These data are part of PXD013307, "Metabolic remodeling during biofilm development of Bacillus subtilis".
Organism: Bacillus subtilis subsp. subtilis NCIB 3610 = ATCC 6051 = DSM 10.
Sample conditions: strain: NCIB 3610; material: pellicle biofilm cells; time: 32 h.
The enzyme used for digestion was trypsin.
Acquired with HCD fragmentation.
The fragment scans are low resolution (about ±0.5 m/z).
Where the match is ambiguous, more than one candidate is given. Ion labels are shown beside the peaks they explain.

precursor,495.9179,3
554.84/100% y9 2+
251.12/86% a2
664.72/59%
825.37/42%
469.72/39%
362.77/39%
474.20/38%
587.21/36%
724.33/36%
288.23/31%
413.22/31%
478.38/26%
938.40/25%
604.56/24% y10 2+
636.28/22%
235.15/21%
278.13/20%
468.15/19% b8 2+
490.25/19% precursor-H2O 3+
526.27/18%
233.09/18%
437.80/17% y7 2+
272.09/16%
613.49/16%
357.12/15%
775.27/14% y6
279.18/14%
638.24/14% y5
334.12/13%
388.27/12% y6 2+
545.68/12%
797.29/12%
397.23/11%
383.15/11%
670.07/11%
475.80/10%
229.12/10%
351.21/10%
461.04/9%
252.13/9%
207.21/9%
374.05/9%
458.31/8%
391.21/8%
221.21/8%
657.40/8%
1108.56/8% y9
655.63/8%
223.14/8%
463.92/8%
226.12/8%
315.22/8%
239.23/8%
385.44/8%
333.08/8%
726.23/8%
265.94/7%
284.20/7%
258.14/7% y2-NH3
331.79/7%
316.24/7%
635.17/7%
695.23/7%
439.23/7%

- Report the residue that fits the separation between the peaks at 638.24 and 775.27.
  With a residue mass of 137.06, histidine (H) matches the gap of 137.03.

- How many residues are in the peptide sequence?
  It contains 12 residues.

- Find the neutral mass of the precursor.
  Using (m/z − 1.00728) × 3, the mass is 1484.732 Da.

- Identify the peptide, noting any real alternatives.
  DYVSFVHSLYQK (99%)

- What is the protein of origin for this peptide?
  Putative ABC transporter ATP-binding protein AlbC (albC, P71009), residues 101 to 112.

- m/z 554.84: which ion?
  m/z 554.84 is assigned as y9 2+, that is, the last 9 residues (SFVHSLYQK), charge 2+.